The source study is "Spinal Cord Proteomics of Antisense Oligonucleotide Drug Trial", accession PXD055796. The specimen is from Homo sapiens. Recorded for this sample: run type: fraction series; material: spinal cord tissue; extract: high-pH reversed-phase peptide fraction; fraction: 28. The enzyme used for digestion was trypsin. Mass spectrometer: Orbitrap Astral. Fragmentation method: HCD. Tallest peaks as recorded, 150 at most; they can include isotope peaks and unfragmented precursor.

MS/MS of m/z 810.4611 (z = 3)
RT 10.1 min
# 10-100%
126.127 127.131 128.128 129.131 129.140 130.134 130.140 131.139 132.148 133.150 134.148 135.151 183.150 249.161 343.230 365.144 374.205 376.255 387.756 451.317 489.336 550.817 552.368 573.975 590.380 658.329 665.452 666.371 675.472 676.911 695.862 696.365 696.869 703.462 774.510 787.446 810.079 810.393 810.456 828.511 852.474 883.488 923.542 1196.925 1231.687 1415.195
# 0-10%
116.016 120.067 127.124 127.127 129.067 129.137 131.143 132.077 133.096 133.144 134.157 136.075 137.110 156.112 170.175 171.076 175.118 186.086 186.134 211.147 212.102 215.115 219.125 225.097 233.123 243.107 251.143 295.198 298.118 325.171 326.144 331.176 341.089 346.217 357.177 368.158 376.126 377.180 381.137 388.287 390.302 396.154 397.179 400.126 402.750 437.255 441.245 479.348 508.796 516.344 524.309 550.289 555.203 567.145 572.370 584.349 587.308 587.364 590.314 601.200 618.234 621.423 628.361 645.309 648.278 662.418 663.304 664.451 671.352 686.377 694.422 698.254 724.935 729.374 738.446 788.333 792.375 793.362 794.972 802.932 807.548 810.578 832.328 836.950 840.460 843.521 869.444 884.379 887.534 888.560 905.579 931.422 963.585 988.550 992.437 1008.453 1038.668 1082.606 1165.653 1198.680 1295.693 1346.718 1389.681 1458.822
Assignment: (tmtpro)-AITIANQTNC(cam)PLYITK(tmtpro) [0.99]
Modifications: a TMTpro tag on the N-terminus, carbamidomethylation on C10 and a TMTpro tag on K16; Chemical formula: C96[13C]14H183N23[15N]4O31S; Calculated monoisotopic mass: 2428.3645 Da; Mass error: -1.3 ppm; Backbone bonds with an ion: 12 of 15; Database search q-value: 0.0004; Organism: Homo sapiens; Order not shown by the fragments: Q7-N9, P11-L12
Interpreted peaks:
y1: 451.317
y2: 552.368
y3: 665.452
y4: 828.511
y6: 1038.668
y7: 1198.680
b1: 376.255
b2: 489.336
b3: 590.380
b4: 703.462
b5: 774.510
b6: 888.560
b9: 1231.687
y8-NH3: 1295.693
b3-H2O: 572.370
a4: 675.472
parent^3+: 810.456
PLY internal: 374.205
TNC(cam) internal: 376.126
imm(Y): 136.075
reporter ion: 126.127
reporter ion: 127.124
reporter ion: 127.127
reporter ion: 127.131
reporter ion: 128.128
reporter ion: 129.131
reporter ion: 129.137
reporter ion: 129.140
reporter ion: 130.134
reporter ion: 130.140
reporter ion: 131.139
reporter ion: 131.143
reporter ion: 132.148
reporter ion: 133.144
reporter ion: 133.150
reporter ion: 134.148
reporter ion: 134.157
reporter ion: 135.151